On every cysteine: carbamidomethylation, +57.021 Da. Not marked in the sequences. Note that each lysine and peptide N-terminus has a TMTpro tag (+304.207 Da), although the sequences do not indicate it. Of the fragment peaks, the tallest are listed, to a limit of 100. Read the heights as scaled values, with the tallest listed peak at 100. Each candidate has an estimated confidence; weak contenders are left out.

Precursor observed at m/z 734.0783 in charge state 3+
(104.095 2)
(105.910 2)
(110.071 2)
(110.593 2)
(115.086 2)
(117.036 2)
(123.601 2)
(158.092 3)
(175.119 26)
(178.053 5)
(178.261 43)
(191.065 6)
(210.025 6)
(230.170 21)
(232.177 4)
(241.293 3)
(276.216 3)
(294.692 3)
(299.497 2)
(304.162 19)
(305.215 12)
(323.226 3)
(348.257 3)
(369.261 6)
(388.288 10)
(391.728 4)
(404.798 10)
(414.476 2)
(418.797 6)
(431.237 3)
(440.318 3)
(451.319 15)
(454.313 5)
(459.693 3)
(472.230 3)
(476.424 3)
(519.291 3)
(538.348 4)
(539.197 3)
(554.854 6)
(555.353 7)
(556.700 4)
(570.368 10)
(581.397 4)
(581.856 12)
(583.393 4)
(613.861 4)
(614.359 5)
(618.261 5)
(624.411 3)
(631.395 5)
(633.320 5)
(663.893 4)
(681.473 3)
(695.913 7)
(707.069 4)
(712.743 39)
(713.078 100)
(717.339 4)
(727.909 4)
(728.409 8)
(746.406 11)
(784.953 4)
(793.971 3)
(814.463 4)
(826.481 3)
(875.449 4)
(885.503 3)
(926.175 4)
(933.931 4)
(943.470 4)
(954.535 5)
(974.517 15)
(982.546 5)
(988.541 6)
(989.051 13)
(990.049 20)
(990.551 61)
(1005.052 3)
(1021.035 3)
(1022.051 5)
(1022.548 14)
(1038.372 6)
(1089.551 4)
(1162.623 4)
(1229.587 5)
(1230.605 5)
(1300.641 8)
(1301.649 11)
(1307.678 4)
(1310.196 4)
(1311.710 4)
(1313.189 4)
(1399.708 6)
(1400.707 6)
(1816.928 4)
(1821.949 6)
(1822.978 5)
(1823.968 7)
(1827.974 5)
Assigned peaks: y1-NH3 at 158.092, y1 at 175.119, y2 at 304.162, intact tag at 305.215, b1++ at 369.261, b2++ at 418.797, b3++ at 454.313, b6++ at 613.861, b6++ isotope at 614.359, y5 at 633.320, p-CH4SO+++ at 712.743, b8++ at 727.909, p-NH3+++ at 728.409, y6 at 746.406, y7 at 875.449, y8 at 974.517, b13-NH3++ at 1005.052, y9 at 1089.551, y12-CH4SO at 1300.641, y12-CH4SO isotope at 1301.649, y13-CH4SO at 1399.708, y13-CH4SO isotope at 1400.707
Shortlist:
  KVAGM(+15.99)DVELTVEER (99%)
Formula: C82[13C]14H164N20[15N]4O31S
Calculated monoisotopic mass: 2199.2066 Da
Share of listed intensity explained: 27%
Bonds covered: 10 of 13
Measured neutral mass: 2199.213 Da
Order not fixed by the main ion series: G4-M5, T10-E12

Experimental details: Organism(s): Mus musculus. The peptides come from proteins digested with trypsin. The measurements used Orbitrap Fusion Lumos as the mass spectrometer and HCD for fragmentation.